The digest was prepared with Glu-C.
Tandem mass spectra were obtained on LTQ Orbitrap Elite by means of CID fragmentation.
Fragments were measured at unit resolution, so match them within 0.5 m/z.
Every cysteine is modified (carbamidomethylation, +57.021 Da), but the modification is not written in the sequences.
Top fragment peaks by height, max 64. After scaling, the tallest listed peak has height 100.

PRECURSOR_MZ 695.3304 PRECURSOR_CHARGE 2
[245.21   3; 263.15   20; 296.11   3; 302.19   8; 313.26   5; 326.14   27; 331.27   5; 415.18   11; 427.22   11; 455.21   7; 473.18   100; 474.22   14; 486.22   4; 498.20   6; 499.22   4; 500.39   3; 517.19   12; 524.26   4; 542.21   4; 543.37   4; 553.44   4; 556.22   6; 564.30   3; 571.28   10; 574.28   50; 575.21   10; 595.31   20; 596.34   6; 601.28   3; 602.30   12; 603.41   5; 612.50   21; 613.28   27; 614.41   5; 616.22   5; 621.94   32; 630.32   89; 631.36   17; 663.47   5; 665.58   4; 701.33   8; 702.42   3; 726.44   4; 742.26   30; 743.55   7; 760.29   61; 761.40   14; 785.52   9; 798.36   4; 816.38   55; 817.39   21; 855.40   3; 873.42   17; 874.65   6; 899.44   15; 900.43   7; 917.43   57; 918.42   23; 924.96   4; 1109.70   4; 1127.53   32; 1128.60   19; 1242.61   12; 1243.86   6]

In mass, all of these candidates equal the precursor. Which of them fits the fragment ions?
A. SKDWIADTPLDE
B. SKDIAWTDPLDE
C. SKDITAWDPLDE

Answer: A

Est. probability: 0.99
Labelled peaks: 473.18 -> y4 | 630.32 -> b5 | 760.29 -> y7 | 917.43 -> b8 | 816.38 -> b7 | 574.28 -> y5 | 621.94 -> b11(2+) | 1127.53 -> b10 | 742.26 -> y7-18 | 613.28 -> b5-17 | 918.42 -> b8+i | 817.39 -> b7+i | 263.15 -> y2 | 1128.60 -> b10+i | 631.36 -> b5+i | 873.42 -> y8 | 899.44 -> b8-18 | 474.22 -> y4+i | 761.40 -> y7+i | 517.19 -> b4 | 1242.61 -> b11 | 602.30 -> a5 | 575.21 -> y5+i | 701.33 -> b6 | 455.21 -> y4-18 | 556.22 -> y5-18 | 313.26 -> b3-18 | 614.41 -> b5-17+i | 331.27 -> b3 | 798.36 -> b7-18 | 1109.70 -> b10-18 | 702.42 -> b6+i | 855.40 -> y8-18